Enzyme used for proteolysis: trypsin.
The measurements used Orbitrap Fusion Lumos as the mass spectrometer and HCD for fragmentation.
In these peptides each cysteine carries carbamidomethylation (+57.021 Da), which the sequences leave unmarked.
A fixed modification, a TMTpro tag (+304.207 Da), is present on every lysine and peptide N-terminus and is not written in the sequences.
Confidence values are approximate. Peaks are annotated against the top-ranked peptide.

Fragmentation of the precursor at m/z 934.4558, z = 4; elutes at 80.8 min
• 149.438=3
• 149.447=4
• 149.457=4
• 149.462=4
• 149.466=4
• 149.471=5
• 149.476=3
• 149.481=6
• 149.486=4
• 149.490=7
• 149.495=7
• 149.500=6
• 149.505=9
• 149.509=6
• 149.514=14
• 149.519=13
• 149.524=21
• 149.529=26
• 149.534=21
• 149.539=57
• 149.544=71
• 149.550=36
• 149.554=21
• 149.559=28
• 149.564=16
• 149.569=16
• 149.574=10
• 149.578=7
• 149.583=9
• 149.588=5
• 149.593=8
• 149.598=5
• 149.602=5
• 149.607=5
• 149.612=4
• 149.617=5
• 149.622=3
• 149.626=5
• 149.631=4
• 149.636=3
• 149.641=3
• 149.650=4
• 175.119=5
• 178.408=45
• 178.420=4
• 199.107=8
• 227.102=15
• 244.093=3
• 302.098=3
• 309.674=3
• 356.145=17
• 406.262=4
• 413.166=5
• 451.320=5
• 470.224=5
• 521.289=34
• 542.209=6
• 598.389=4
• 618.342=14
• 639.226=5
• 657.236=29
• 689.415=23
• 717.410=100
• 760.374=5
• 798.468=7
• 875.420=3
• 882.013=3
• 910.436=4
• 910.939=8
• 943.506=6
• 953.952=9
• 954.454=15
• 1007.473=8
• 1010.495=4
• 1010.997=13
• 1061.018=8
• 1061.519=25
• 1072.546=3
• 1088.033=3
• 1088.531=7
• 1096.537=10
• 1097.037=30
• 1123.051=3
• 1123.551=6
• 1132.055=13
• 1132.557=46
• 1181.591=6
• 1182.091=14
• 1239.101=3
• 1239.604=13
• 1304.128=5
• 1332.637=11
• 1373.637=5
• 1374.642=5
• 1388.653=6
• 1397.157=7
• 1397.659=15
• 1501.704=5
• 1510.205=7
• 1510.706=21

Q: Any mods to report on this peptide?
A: Nope.

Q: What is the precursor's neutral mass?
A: Taking the proton mass 1.00728 off the m/z and then multiplying by 4 gives 3733.794 Da.

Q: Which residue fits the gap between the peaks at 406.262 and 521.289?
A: Difference 115.027, in line with aspartate (D) (residue mass 115.027).

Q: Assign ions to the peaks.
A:
175.119 → y1
1088.531 → y8
910.436 → y15^2
953.952 → y16^2
1010.495 → y17^2
1061.018 → y18^2
1096.537 → y19^2
1132.055 → y20^2
1181.591 → y21^2
1239.101 → y22^2
406.262 → b1
521.289 → b2
618.342 → b3
717.410 → b4
943.506 → b6
1072.546 → b7
1373.637 → b10
1501.704 → y12-17
1088.033 → y19-17^2
1123.051 → y20-18^2
1123.551 → y20-17^2
689.415 → a4
302.098 → GED internal
356.145 → PEE internal
413.166 → PEEG internal
542.209 → PEEGE internal
657.236 → PEEGED internal
910.939 → y15^2 iso1
954.454 → y16^2 iso1
1182.091 → y21^2 iso1
1374.642 → b10 iso1

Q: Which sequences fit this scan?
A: TDPVPEEGEDVAATISATETLSEEEQEELRR
Probability: 0.99

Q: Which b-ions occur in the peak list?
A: b1, b2, b3, b4, b6, b7 and b10.

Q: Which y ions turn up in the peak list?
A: y1, y8, y15, y16, y17, y18, y19, y20, y21 and y22.

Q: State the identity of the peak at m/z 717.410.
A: m/z 717.410: b4, the first 4 residues (TDPV), charge 1+.